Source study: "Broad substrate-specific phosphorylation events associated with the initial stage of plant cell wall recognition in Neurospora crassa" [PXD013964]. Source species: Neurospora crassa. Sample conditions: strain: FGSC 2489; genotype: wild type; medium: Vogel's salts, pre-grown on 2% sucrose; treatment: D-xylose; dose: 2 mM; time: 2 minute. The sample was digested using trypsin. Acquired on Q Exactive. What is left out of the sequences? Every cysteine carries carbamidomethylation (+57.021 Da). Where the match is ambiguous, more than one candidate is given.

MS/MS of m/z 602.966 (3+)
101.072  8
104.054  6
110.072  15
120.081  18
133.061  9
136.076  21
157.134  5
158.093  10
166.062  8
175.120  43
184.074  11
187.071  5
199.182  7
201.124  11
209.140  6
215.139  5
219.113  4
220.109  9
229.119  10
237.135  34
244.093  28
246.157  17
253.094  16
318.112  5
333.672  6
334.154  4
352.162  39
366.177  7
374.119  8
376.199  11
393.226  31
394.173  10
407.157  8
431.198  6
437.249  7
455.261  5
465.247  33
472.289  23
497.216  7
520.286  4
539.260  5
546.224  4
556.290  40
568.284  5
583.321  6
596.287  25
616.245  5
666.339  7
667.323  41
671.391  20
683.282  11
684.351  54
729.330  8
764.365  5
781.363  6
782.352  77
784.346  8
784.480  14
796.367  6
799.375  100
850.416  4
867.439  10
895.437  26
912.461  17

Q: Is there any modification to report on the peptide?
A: No.

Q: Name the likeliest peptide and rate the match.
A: VHDLMADLIDQYFAR (prob. 0.99)

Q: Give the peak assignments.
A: 175.12 (y1) | 246.16 (y2) | 393.23 (y3) | 556.29 (y4) | 684.35 (y5) | 799.38 (y6) | 912.46 (y7) | 237.14 (b2) | 352.16 (b3) | 465.25 (b4) | 596.29 (b5) | 667.32 (b6) | 782.35 (b7) | 895.44 (b8) | 158.09 (y1-NH3) | 376.20 (y3-NH3) | 539.26 (y4-NH3) | 334.15 (b3-H2O) | 209.14 (a2) | 437.25 (a4) | 867.44 (a8) | 187.07 (AD internal) | 201.12 (DL-CO internal) | 219.11 (FA internal) | 229.12 (DL internal) | 244.09 (DQ internal) | 253.09 (HD internal) | 318.11 (MAD internal) | 366.18 (HDL internal) | 407.16 (DQY internal) | 431.20 (DLMA internal) | 497.22 (HDLM internal) | 101.07 (imm. Q) | 104.05 (imm. M) | 110.07 (imm. H) | 120.08 (imm. F) | 136.08 (imm. Y)

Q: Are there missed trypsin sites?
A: No.